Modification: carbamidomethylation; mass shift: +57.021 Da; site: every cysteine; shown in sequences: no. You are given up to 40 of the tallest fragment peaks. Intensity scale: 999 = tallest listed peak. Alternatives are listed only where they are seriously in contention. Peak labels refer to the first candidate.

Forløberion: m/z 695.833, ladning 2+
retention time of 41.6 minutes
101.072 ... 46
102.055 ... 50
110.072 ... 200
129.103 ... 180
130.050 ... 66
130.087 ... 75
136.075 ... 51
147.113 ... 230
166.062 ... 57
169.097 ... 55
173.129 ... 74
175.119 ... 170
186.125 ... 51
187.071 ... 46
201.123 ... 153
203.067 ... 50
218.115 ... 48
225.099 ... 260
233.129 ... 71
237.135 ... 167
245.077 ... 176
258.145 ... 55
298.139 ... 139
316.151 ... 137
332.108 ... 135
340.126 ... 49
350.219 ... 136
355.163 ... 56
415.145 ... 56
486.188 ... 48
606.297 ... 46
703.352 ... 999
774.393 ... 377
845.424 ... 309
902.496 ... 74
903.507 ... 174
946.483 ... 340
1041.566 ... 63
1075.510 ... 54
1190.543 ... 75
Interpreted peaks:
* 703.35 = y6
* 774.39 = y7
* 946.48 = y9
* 845.42 = y8
* 245.08 = int DE
* 175.12 = y1
* 201.12 = b2
* 298.14 = b3-H2O
* 316.15 = b3
* 332.11 = int SDE
* 1190.54 = y11
* 173.13 = a2
* 169.10 = int AP
* 1075.51 = y10
* 203.07 = int SD
* 102.06 = imm. E
* 606.30 = y5
Proposed sequence: LSDETAAPWGSTR (99%)
PTMs: none | Molecular formula: C59H91N17O22 | Monoisotopic mass: 1389.6525 Da | Share of listed intensity explained: 60% | Cleavages seen: 8 of 12 | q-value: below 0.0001 | From protein: SMF family protein (Pden_3129, A1B6R6) | Protein positions: 69-81 | Residues whose order the peaks leave open: L1-S2, W9-T12

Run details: The biological source of the sample is Paracoccus denitrificans PD1222. Conditions of this sample: strain: PD1222; material: cells; time: mid-exponential phase; extract: SDS lysate, tryptic peptides (SP3). The digest was prepared with trypsin. Recorded on Q Exactive.